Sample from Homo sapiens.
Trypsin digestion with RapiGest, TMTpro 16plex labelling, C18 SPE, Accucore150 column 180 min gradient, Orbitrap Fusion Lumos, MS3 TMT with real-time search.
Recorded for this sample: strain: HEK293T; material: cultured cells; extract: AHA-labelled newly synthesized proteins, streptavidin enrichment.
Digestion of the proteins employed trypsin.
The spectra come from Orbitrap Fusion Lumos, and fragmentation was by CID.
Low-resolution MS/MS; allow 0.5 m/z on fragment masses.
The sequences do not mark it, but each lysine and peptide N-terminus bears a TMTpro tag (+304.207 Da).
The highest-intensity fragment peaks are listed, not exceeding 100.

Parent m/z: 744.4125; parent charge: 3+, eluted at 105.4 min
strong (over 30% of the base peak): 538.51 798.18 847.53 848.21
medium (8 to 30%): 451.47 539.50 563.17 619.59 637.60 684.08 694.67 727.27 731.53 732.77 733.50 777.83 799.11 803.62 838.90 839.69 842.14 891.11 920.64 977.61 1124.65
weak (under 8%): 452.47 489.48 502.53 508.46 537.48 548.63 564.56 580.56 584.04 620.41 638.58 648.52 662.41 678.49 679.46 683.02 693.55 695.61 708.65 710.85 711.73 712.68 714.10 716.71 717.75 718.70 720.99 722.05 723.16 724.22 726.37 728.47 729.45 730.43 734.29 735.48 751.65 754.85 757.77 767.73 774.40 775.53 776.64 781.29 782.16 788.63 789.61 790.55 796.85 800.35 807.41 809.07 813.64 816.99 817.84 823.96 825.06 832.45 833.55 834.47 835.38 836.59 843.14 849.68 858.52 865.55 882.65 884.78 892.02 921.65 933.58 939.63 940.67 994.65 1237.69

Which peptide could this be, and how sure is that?
ELEMIGFIENNVSK
How sure: 99%

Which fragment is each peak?
y1+ (451.47) | y1+ iso1 (452.47) | y2+ (538.51) | y2+ iso1 (539.50) | b7++ (563.17) | y3+ (637.60) | y3+ iso1 (638.58) | a3+ (648.52) | b9++ (684.08) | y4-H2O+ (733.50) | y4+ (751.65) | b11++ (798.18) | b12++ (847.53) | y5+ (865.55) | b5+ (920.64) | b5+ iso1 (921.65) | b6+ (977.61) | y6+ (994.65) | b7+ (1124.65)

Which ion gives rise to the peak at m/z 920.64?
At m/z 920.64 the ion is b5+, which denotes the first 5 residues (ELEMI), charge 1+.

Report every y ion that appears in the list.
y1, y2, y3, y4, y5 and y6.